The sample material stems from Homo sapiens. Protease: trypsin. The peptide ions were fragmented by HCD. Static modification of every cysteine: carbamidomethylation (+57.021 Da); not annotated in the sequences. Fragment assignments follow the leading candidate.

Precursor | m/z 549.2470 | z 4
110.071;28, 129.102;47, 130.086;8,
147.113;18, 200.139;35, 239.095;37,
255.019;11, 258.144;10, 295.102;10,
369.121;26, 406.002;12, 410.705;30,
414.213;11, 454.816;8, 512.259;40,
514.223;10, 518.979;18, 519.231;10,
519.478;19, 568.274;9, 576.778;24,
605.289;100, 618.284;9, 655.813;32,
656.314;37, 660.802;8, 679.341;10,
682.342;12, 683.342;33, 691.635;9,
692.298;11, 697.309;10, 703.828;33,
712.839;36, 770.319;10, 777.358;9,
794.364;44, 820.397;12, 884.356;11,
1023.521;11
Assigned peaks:
imm H	110.071
y1-H2O	129.102
y1-NH3	130.086
y1	147.113
a2	200.139
y2-NH3	258.144
y8++	512.259
y9-NH3++	568.274
y9++	576.778
y10++	605.289
y11++	655.813
y11++ isotope	656.314
y5	679.341
b12-NH3++	692.298
y12-H2O++	703.828
y12++	712.839
b6	770.319
y13++	777.358
y6	794.364
b7	884.356
y8	1023.521
Best match: NLHM[Oxidation]EENTGETKDEFQQK (very high, 99%)
Modified residues: oxidation on M4; Chemical formula: C90H140N26O36S; Theoretical neutral mass: 2192.9644 Da; Explained intensity: 66%; Bond coverage: 9 of 17; Protein's organism: Homo sapiens; Stretches of unproven order: N1-E5, T11-K12, E14-Q17